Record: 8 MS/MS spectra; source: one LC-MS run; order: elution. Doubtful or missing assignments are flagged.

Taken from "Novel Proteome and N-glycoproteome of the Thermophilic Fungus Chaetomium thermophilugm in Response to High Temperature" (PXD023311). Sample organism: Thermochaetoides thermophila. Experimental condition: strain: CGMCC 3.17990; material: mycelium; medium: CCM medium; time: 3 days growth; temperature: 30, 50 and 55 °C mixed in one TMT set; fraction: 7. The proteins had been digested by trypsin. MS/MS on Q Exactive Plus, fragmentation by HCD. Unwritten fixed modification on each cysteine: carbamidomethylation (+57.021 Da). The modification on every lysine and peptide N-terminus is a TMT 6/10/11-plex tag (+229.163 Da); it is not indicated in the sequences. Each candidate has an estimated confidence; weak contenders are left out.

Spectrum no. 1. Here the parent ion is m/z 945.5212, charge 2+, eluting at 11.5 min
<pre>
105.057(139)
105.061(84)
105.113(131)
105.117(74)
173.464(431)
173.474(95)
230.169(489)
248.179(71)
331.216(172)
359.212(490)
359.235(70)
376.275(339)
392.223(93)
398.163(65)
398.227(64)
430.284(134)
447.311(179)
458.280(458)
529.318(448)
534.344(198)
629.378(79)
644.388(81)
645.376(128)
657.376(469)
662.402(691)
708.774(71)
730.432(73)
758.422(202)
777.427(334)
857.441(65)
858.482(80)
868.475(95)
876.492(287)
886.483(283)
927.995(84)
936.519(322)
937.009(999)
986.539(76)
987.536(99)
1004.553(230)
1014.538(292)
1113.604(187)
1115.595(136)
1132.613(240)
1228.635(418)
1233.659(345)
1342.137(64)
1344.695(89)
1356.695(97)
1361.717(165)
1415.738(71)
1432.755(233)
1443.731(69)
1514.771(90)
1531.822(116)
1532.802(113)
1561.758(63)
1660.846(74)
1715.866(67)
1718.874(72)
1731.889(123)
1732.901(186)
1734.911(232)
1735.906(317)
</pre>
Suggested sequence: EVAQTQQVDQSAK (99%)
Formula: C74[13C]8H138N20[15N]2O28
Monoisotopic mass: 1889.0260 Da
Matched intensity: 78%
Measured neutral mass: 1889.028 Da
Assigned peaks:
<pre>
105.057(139) = n/a
105.061(84) = n/a
105.113(131) = n/a
105.117(74) = n/a
173.464(431) = n/a
173.474(95) = n/a
230.169(489) = intact tag
248.179(71) = n/a
331.216(172) = a1
359.212(490) = b1
359.235(70) = n/a
376.275(339) = y1
392.223(93) = n/a
398.163(65) = n/a
398.227(64) = n/a
430.284(134) = a2
447.311(179) = y2
458.280(458) = b2
529.318(448) = b3
534.344(198) = y3
629.378(79) = a4
644.388(81) = y4-H2O
645.376(128) = y4-NH3
657.376(469) = b4
662.402(691) = y4
708.774(71) = n/a
730.432(73) = a5
758.422(202) = b5
777.427(334) = y5
857.441(65) = n/a
858.482(80) = y6-H2O
868.475(95) = b6-H2O
876.492(287) = y6
886.483(283) = b6
927.995(84) = n/a
936.519(322) = p-H2O++
937.009(999) = p-NH3++
986.539(76) = y7-H2O
987.536(99) = y7-NH3
1004.553(230) = y7
1014.538(292) = b7
1113.604(187) = b8
1115.595(136) = y8-NH3
1132.613(240) = y8
1228.635(418) = b9
1233.659(345) = y9
1342.137(64) = n/a
1344.695(89) = y10-NH3
1356.695(97) = b10
1361.717(165) = y10
1415.738(71) = y11-NH3
1432.755(233) = y11
1443.731(69) = b11
1514.771(90) = b12
1531.822(116) = y12
1532.802(113) = n/a
1561.758(63) = n/a
1660.846(74) = n/a
1715.866(67) = n/a
1718.874(72) = n/a
1731.889(123) = n/a
1732.901(186) = n/a
1734.911(232) = n/a
1735.906(317) = n/a
</pre>

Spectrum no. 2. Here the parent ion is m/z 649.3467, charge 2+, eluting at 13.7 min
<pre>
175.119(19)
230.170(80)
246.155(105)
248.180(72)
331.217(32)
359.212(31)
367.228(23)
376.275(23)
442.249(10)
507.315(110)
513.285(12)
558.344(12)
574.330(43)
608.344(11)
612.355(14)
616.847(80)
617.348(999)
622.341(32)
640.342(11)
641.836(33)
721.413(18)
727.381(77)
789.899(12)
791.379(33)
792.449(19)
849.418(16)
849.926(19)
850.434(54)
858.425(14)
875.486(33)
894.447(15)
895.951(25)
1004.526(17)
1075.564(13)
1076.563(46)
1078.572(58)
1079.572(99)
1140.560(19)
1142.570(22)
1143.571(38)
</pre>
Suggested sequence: EM(ox)AVDMK (90%)
Formula: C49[13C]8H98N10[15N]2O17S2
Monoisotopic mass: 1296.6823 Da
Matched intensity: 65%
Measured neutral mass: 1296.679 Da
Assigned peaks:
<pre>
175.119(19) = n/a
230.170(80) = intact tag
246.155(105) = n/a
248.180(72) = n/a
331.217(32) = a1
359.212(31) = b1
367.228(23) = n/a
376.275(23) = y1
442.249(10) = b2-CH4SO
507.315(110) = y2
513.285(12) = b3-CH4SO
558.344(12) = n/a
574.330(43) = n/a
608.344(11) = n/a
612.355(14) = b4-CH4SO
616.847(80) = n/a
617.348(999) = p-CH4SO++
622.341(32) = y3
640.342(11) = p-H2O++
641.836(33) = n/a
721.413(18) = y4
727.381(77) = b5-CH4SO
789.899(12) = n/a
791.379(33) = b5
792.449(19) = y5
849.418(16) = n/a
849.926(19) = n/a
850.434(54) = n/a
858.425(14) = b6-CH4SO
875.486(33) = y6-CH4SO
894.447(15) = n/a
895.951(25) = n/a
1004.526(17) = n/a
1075.564(13) = n/a
1076.563(46) = n/a
1078.572(58) = n/a
1079.572(99) = n/a
1140.560(19) = n/a
1142.570(22) = n/a
1143.571(38) = n/a
</pre>

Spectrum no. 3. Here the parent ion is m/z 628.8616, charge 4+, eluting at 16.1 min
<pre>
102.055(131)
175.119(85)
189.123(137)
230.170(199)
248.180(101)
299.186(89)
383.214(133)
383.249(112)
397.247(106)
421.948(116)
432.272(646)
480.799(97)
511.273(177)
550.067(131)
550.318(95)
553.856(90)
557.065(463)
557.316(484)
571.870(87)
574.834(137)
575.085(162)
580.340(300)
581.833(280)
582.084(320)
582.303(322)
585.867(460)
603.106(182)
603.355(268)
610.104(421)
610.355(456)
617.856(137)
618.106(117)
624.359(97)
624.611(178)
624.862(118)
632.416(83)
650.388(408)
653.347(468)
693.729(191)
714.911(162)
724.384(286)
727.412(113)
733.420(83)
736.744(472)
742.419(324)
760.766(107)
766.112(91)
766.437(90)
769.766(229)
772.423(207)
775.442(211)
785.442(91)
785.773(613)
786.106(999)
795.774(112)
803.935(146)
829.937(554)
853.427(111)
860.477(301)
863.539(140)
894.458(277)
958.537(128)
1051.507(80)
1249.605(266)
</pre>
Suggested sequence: RPNPVLKPTGYEREEVIG (90%)
Formula: C107[13C]8H188N28[15N]2O32
Monoisotopic mass: 2511.4215 Da
Matched intensity: 20%
Measured neutral mass: 2511.417 Da
Assigned peaks:
<pre>
102.055(131) = E immonium
175.119(85) = n/a
189.123(137) = y2
230.170(199) = intact tag
248.180(101) = n/a
299.186(89) = b3++
383.214(133) = n/a
383.249(112) = n/a
397.247(106) = b5++
421.948(116) = b7+++
432.272(646) = n/a
480.799(97) = n/a
511.273(177) = n/a
550.067(131) = n/a
550.318(95) = n/a
553.856(90) = n/a
557.065(463) = n/a
557.316(484) = n/a
571.870(87) = n/a
574.834(137) = n/a
575.085(162) = n/a
580.340(300) = b3-NH3
581.833(280) = n/a
582.084(320) = n/a
582.303(322) = n/a
585.867(460) = n/a
603.106(182) = n/a
603.355(268) = n/a
610.104(421) = n/a
610.355(456) = n/a
617.856(137) = n/a
618.106(117) = n/a
624.359(97) = p-H2O++++
624.611(178) = p-NH3++++
624.862(118) = p-NH3++++ 13C
632.416(83) = b7++
650.388(408) = n/a
653.347(468) = n/a
693.729(191) = n/a
714.911(162) = n/a
724.384(286) = n/a
727.412(113) = n/a
733.420(83) = n/a
736.744(472) = n/a
742.419(324) = b15+++
760.766(107) = n/a
766.112(91) = n/a
766.437(90) = n/a
769.766(229) = n/a
772.423(207) = n/a
775.442(211) = b16+++
785.442(91) = n/a
785.773(613) = n/a
786.106(999) = n/a
795.774(112) = n/a
803.935(146) = y12++
829.937(554) = n/a
853.427(111) = n/a
860.477(301) = y13++
863.539(140) = n/a
894.458(277) = n/a
958.537(128) = y15++
1051.507(80) = y9
1249.605(266) = y11
</pre>

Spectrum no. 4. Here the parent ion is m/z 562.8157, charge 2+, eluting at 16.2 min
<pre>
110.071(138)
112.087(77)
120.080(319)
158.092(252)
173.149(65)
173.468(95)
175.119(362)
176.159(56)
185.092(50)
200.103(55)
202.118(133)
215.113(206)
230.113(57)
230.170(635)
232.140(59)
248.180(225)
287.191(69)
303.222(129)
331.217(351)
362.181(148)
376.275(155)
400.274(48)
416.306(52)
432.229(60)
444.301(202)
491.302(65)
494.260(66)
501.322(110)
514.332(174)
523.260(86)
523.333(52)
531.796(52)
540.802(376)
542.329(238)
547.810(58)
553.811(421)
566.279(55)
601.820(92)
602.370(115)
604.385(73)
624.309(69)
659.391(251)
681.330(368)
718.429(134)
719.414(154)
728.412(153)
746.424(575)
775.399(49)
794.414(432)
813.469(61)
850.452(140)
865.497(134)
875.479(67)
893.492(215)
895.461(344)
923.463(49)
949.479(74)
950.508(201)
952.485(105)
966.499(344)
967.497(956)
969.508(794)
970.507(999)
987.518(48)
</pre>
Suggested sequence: TLGTGSFGR (99%)
Formula: C46[13C]4H82N13[15N]O15
Monoisotopic mass: 1123.6189 Da
Matched intensity: 48%
Measured neutral mass: 1123.617 Da
Assigned peaks:
<pre>
110.071(138) = n/a
112.087(77) = R-NH3 immonium
120.080(319) = F immonium
158.092(252) = y1-NH3
173.149(65) = n/a
173.468(95) = n/a
175.119(362) = y1
176.159(56) = n/a
185.092(50) = n/a
200.103(55) = n/a
202.118(133) = n/a
215.113(206) = y2-NH3
230.113(57) = n/a
230.170(635) = intact tag
232.140(59) = y2
248.180(225) = n/a
287.191(69) = n/a
303.222(129) = a1
331.217(351) = b1
362.181(148) = y3-NH3
376.275(155) = n/a
400.274(48) = n/a
416.306(52) = a2
432.229(60) = n/a
444.301(202) = b2
491.302(65) = n/a
494.260(66) = n/a
501.322(110) = b3
514.332(174) = n/a
523.260(86) = y5
523.333(52) = n/a
531.796(52) = n/a
540.802(376) = n/a
542.329(238) = n/a
547.810(58) = n/a
553.811(421) = p-H2O++
566.279(55) = n/a
601.820(92) = n/a
602.370(115) = b4
604.385(73) = n/a
624.309(69) = y6
659.391(251) = b5
681.330(368) = y7
718.429(134) = a6
719.414(154) = n/a
728.412(153) = b6-H2O
746.424(575) = b6
775.399(49) = n/a
794.414(432) = y8
813.469(61) = n/a
850.452(140) = n/a
865.497(134) = a7
875.479(67) = b7-H2O
893.492(215) = b7
895.461(344) = n/a
923.463(49) = n/a
949.479(74) = n/a
950.508(201) = b8
952.485(105) = n/a
966.499(344) = n/a
967.497(956) = n/a
969.508(794) = n/a
970.507(999) = n/a
987.518(48) = n/a
</pre>

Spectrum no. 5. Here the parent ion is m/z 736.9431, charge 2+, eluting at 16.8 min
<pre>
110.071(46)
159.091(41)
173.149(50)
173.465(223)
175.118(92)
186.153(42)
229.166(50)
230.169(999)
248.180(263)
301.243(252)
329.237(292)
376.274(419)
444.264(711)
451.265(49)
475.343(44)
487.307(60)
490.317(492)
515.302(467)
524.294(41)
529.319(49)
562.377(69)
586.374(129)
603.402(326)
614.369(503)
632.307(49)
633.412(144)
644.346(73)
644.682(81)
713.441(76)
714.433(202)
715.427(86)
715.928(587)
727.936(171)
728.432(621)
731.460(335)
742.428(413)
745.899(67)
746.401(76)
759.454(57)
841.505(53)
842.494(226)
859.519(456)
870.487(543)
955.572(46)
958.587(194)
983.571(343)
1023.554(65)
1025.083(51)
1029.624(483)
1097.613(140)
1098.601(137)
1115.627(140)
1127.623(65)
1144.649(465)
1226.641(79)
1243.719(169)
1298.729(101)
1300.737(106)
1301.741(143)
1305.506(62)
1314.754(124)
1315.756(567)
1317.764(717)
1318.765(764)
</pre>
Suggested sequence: VDAVQQINK (99%)
Formula: C59[13C]8H115N15[15N]2O19
Monoisotopic mass: 1471.8764 Da
Matched intensity: 62%
Measured neutral mass: 1471.872 Da
Assigned peaks:
<pre>
110.071(46) = n/a
159.091(41) = n/a
173.149(50) = n/a
173.465(223) = n/a
175.118(92) = n/a
186.153(42) = n/a
229.166(50) = n/a
230.169(999) = intact tag
248.180(263) = n/a
301.243(252) = a1
329.237(292) = b1
376.274(419) = y1
444.264(711) = b2
451.265(49) = n/a
475.343(44) = n/a
487.307(60) = a3
490.317(492) = y2
515.302(467) = b3
524.294(41) = n/a
529.319(49) = n/a
562.377(69) = n/a
586.374(129) = y3-NH3
603.402(326) = y3
614.369(503) = b4
632.307(49) = n/a
633.412(144) = n/a
644.346(73) = n/a
644.682(81) = n/a
713.441(76) = n/a
714.433(202) = y4-NH3
715.427(86) = n/a
715.928(587) = n/a
727.936(171) = p-H2O++
728.432(621) = p-NH3++
731.460(335) = y4
742.428(413) = b5
745.899(67) = n/a
746.401(76) = n/a
759.454(57) = n/a
841.505(53) = n/a
842.494(226) = y5-NH3
859.519(456) = y5
870.487(543) = b6
955.572(46) = a7
958.587(194) = y6
983.571(343) = b7
1023.554(65) = n/a
1025.083(51) = n/a
1029.624(483) = y7
1097.613(140) = b8
1098.601(137) = n/a
1115.627(140) = n/a
1127.623(65) = y8-NH3
1144.649(465) = y8
1226.641(79) = n/a
1243.719(169) = n/a
1298.729(101) = n/a
1300.737(106) = n/a
1301.741(143) = n/a
1305.506(62) = n/a
1314.754(124) = n/a
1315.756(567) = n/a
1317.764(717) = n/a
1318.765(764) = n/a
</pre>

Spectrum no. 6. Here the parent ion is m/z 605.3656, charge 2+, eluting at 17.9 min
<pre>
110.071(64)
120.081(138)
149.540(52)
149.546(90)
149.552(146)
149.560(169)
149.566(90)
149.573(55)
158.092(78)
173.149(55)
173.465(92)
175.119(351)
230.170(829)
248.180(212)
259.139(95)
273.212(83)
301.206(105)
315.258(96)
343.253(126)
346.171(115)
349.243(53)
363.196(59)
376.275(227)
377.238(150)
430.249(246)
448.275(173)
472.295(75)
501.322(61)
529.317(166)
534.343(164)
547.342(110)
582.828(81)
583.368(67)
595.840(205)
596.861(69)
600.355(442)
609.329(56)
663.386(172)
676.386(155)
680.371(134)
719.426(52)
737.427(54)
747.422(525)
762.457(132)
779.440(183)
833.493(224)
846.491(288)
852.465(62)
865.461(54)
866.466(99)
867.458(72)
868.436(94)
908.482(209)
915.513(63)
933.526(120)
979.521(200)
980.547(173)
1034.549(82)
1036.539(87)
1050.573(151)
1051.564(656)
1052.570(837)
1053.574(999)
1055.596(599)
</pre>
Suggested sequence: FAVEGTK (90%)
Formula: C50[13C]8H94N10[15N]2O15
Monoisotopic mass: 1208.7171 Da
Matched intensity: 21%
Measured neutral mass: 1208.717 Da
Assigned peaks:
<pre>
110.071(64) = n/a
120.081(138) = F immonium
149.540(52) = n/a
149.546(90) = n/a
149.552(146) = n/a
149.560(169) = n/a
149.566(90) = n/a
149.573(55) = n/a
158.092(78) = n/a
173.149(55) = n/a
173.465(92) = n/a
175.119(351) = n/a
230.170(829) = intact tag
248.180(212) = n/a
259.139(95) = n/a
273.212(83) = n/a
301.206(105) = n/a
315.258(96) = n/a
343.253(126) = n/a
346.171(115) = n/a
349.243(53) = a1
363.196(59) = n/a
376.275(227) = y1
377.238(150) = b1
430.249(246) = n/a
448.275(173) = b2
472.295(75) = n/a
501.322(61) = n/a
529.317(166) = n/a
534.343(164) = y3
547.342(110) = b3
582.828(81) = n/a
583.368(67) = n/a
595.840(205) = n/a
596.861(69) = n/a
600.355(442) = n/a
609.329(56) = n/a
663.386(172) = y4
676.386(155) = b4
680.371(134) = n/a
719.426(52) = n/a
737.427(54) = n/a
747.422(525) = n/a
762.457(132) = y5
779.440(183) = n/a
833.493(224) = y6
846.491(288) = n/a
852.465(62) = n/a
865.461(54) = n/a
866.466(99) = n/a
867.458(72) = n/a
868.436(94) = n/a
908.482(209) = n/a
915.513(63) = n/a
933.526(120) = n/a
979.521(200) = n/a
980.547(173) = n/a
1034.549(82) = n/a
1036.539(87) = n/a
1050.573(151) = n/a
1051.564(656) = n/a
1052.570(837) = n/a
1053.574(999) = n/a
1055.596(599) = n/a
</pre>
Probable second peptide in the scan: AEVAFVSTR (2+, m/z 604.84): y1 175.12, y3 363.20, b2 430.25, b3 529.32, b4 600.36, y6 680.37, b5 747.42, y7 779.44, b6 846.49, y8 908.48, b7 933.53

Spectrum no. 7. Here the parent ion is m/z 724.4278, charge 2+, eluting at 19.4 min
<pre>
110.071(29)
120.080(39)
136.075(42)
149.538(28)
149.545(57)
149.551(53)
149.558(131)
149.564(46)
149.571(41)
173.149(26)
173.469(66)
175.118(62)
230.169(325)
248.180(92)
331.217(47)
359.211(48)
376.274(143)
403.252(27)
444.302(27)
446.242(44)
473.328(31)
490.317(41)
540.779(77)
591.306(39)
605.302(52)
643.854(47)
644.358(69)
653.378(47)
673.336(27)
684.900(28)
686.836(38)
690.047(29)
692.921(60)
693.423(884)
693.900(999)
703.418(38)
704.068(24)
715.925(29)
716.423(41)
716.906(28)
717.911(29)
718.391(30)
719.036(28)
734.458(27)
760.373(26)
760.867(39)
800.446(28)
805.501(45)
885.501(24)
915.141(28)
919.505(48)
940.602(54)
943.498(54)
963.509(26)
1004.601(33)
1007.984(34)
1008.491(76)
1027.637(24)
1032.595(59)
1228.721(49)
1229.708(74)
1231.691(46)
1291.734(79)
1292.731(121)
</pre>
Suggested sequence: GGEGIAGLTSK (65%)
Measured neutral mass: 1446.841 Da
Assigned peaks:
<pre>
110.071(29) = n/a
120.080(39) = n/a
136.075(42) = n/a
149.538(28) = n/a
149.545(57) = n/a
149.551(53) = n/a
149.558(131) = n/a
149.564(46) = n/a
149.571(41) = n/a
173.149(26) = n/a
173.469(66) = n/a
175.118(62) = n/a
230.169(325) = intact tag
248.180(92) = n/a
331.217(47) = n/a
359.211(48) = n/a
376.274(143) = y1
403.252(27) = y6++
444.302(27) = n/a
446.242(44) = n/a
473.328(31) = n/a
490.317(41) = n/a
540.779(77) = n/a
591.306(39) = n/a
605.302(52) = n/a
643.854(47) = n/a
644.358(69) = n/a
653.378(47) = n/a
673.336(27) = n/a
684.900(28) = n/a
686.836(38) = n/a
690.047(29) = n/a
692.921(60) = n/a
693.423(884) = n/a
693.900(999) = n/a
703.418(38) = n/a
704.068(24) = n/a
715.925(29) = p-NH3++
716.423(41) = p-NH3++ 13C
716.906(28) = n/a
717.911(29) = n/a
718.391(30) = n/a
719.036(28) = n/a
734.458(27) = y5
760.373(26) = n/a
760.867(39) = n/a
800.446(28) = n/a
805.501(45) = y6
885.501(24) = n/a
915.141(28) = n/a
919.505(48) = n/a
940.602(54) = n/a
943.498(54) = n/a
963.509(26) = n/a
1004.601(33) = n/a
1007.984(34) = n/a
1008.491(76) = n/a
1027.637(24) = n/a
1032.595(59) = n/a
1228.721(49) = n/a
1229.708(74) = n/a
1231.691(46) = n/a
1291.734(79) = n/a
1292.731(121) = n/a
</pre>

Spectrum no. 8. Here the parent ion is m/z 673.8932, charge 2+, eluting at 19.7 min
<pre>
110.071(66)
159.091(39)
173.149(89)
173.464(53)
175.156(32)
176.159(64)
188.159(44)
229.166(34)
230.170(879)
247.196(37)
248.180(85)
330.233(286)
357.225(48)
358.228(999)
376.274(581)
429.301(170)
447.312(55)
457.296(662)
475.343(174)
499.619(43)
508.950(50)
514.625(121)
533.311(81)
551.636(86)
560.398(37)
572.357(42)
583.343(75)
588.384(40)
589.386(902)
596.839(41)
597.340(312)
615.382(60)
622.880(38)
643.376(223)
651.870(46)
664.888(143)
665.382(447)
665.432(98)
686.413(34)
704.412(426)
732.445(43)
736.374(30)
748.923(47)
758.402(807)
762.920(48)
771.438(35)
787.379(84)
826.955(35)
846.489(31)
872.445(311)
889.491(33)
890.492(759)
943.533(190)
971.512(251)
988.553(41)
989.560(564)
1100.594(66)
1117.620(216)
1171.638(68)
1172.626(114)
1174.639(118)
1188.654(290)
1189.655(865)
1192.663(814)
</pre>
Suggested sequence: QVWDNVK (99%)
Formula: C56[13C]8H101N13[15N]2O16
Monoisotopic mass: 1345.7760 Da
Matched intensity: 64%
Measured neutral mass: 1345.772 Da
Assigned peaks:
<pre>
110.071(66) = n/a
159.091(39) = W immonium
173.149(89) = n/a
173.464(53) = n/a
175.156(32) = n/a
176.159(64) = n/a
188.159(44) = n/a
229.166(34) = n/a
230.170(879) = intact tag
247.196(37) = n/a
248.180(85) = n/a
330.233(286) = a1
357.225(48) = n/a
358.228(999) = b1
376.274(581) = y1
429.301(170) = a2
447.312(55) = n/a
457.296(662) = b2
475.343(174) = y2
499.619(43) = n/a
508.950(50) = n/a
514.625(121) = n/a
533.311(81) = n/a
551.636(86) = n/a
560.398(37) = n/a
572.357(42) = y3-NH3
583.343(75) = n/a
588.384(40) = n/a
589.386(902) = y3
596.839(41) = n/a
597.340(312) = n/a
615.382(60) = a3
622.880(38) = n/a
643.376(223) = b3
651.870(46) = n/a
664.888(143) = p-H2O++
665.382(447) = p-NH3++
665.432(98) = n/a
686.413(34) = n/a
704.412(426) = y4
732.445(43) = n/a
736.374(30) = n/a
748.923(47) = n/a
758.402(807) = b4
762.920(48) = n/a
771.438(35) = n/a
787.379(84) = n/a
826.955(35) = n/a
846.489(31) = n/a
872.445(311) = b5
889.491(33) = n/a
890.492(759) = y5
943.533(190) = n/a
971.512(251) = b6
988.553(41) = n/a
989.560(564) = y6
1100.594(66) = n/a
1117.620(216) = n/a
1171.638(68) = n/a
1172.626(114) = n/a
1174.639(118) = n/a
1188.654(290) = n/a
1189.655(865) = n/a
1192.663(814) = n/a
</pre>